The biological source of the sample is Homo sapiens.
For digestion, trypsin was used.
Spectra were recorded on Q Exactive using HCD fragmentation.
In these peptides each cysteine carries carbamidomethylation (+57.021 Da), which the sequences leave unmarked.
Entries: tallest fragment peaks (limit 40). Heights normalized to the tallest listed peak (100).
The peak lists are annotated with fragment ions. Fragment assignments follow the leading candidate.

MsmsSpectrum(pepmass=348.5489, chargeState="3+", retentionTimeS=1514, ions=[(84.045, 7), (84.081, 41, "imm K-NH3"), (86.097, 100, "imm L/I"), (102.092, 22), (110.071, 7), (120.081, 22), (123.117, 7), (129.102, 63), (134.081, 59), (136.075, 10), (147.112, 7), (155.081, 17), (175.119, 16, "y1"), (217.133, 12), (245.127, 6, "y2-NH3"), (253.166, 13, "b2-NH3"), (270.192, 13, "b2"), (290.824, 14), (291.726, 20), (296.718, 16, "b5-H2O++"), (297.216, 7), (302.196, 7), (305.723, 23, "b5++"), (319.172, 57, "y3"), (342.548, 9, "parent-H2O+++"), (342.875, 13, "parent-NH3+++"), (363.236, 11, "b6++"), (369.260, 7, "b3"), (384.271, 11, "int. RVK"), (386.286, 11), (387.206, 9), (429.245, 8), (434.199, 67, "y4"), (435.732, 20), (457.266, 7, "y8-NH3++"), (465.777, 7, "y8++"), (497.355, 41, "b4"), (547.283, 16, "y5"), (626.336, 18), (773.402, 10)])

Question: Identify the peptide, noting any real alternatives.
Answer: IRVKLDGSR
P(correct): 99%

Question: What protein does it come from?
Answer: Small ribosomal subunit protein eS7 (RPS7, P62081), residues 144 to 152.

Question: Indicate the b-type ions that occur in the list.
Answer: b2, b3, b4, b5 and b6.

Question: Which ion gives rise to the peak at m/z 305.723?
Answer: Ion b5++ is the peak at m/z 305.723: the first 5 residues (IRVKL), charge 2+.

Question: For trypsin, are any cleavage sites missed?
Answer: 2 skipped, after R2 and K4.